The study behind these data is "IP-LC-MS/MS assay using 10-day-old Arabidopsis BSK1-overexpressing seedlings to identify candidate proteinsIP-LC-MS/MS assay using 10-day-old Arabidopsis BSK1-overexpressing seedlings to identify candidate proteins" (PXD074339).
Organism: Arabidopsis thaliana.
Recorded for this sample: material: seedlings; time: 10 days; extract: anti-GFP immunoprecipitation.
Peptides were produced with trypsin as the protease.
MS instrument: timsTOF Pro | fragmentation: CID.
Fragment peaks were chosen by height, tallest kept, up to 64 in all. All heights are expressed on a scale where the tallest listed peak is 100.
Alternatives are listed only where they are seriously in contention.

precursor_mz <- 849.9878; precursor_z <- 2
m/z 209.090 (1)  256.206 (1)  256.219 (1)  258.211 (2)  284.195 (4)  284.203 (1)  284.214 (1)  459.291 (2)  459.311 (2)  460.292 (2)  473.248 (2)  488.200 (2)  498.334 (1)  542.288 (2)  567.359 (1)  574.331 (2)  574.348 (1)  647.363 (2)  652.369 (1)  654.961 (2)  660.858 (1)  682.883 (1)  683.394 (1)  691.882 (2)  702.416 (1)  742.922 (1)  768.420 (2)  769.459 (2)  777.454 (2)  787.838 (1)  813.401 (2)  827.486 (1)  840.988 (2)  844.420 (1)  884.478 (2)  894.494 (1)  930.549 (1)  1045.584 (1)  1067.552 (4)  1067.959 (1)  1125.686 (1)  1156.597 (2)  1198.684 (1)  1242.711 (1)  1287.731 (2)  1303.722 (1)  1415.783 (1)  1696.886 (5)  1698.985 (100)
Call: [Carbamidomethyl]-LLIEKDDLKDVAAAK (prob. 40%); or something else (prob. 60%)
Fragment ions:
256.21 a2
284.20 b2
459.29 y5
702.42 y7
768.42 b14-NH3 2+
769.46 b6
840.99 precursor-H2O 2+
884.48 b7
1415.78 y13